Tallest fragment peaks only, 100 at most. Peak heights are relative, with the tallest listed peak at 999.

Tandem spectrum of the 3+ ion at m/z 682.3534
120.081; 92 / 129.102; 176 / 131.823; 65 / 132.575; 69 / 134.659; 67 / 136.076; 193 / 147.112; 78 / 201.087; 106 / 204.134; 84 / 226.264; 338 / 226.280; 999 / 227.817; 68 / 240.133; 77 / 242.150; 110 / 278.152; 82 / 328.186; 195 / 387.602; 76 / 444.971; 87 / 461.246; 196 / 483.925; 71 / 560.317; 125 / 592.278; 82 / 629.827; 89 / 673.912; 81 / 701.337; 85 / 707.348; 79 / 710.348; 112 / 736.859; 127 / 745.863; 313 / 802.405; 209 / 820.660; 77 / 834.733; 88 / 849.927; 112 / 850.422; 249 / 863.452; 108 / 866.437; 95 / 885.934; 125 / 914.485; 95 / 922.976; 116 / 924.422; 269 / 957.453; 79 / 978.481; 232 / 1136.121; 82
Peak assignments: 147.112 y1+ +K; 204.134 y2+ +G; 710.348 y17++; 745.863 y18++ +A; 802.405 y19++ +L; 866.437 y20++ +Q; 922.976 y21++ +L; 201.087 b2+ +AE; 129.102 y1-H2O+; 701.337 y17-H2O++; 736.859 y18-H2O++; 914.485 y21-NH3++; 978.481 y22-H2O++; 242.150 internal LAG
Peptide: AELQLAGGAAVAPVAGGVEAAGK + a potassium ion in place of a proton (+37.956 Da) (site open) - 0.40; else something else - 0.60

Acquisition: The study's record names Synechocystis sp. PCC 6803 and Chlamydomonas reinhardtii. The sample: extract: co-immunoprecipitation eluate, in-gel trypsin digest. The protease used was trypsin. MS2 fragmentation method: HCD.